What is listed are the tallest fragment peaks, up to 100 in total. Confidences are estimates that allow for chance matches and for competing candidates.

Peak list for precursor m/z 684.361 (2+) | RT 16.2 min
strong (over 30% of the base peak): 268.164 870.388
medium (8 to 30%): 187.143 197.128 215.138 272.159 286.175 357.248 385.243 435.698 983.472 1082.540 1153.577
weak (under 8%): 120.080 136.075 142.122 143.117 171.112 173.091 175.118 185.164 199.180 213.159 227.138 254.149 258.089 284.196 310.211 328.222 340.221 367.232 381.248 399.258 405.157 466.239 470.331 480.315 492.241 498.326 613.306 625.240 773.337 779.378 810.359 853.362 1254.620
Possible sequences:
- ITAVIPC[+57.0215]FGYAR (high)
Modifications: carbamidomethylation on C7 | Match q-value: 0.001 | Source protein: Ribose-phosphate pyrophosphokinase A (prsA, Q54PA9) | Protein positions: 87-98 | Species: Dictyostelium discoideum
Fragment matches: imm. F 120.080; imm. Y 136.075; internal-AV-CO 143.117; internal-AV 171.112; internal-TA 173.091; y1 175.118; internal-VI-CO 185.164; a2 187.143; b2-H2O 197.128; internal-VI 213.159; b2 215.138; internal-TAV-H2O 254.149; internal-PC[+57.0215] 258.089; b3-H2O 268.164; internal-TAV 272.159; internal-AVI 284.196; b3 286.175; internal-VIP 310.211; a4 357.248; b4-H2O 367.232; internal-AVIP 381.248; b4 385.243; internal-PC[+57.0215]F 405.157; y7 2+ 435.698; y4 466.239; a5 470.331; b5-H2O 480.315; y8 2+ 492.241; b5 498.326; y5 613.306; internal-PC[+57.0215]FGY 625.240; y6 773.337; y7-NH3 853.362; y7 870.388; y8 983.472; y9 1082.540; y10 1153.577; y11 1254.620

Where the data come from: The study's record names Dictyostelium discoideum and Salmonella enterica subsp. enterica serovar Typhimurium str. 14028S. Conditions of this sample: fraction: gel slice 7. The peptides come from proteins digested with trypsin. The mass spectrometer used was Q Exactive, with HCD as the fragmentation method.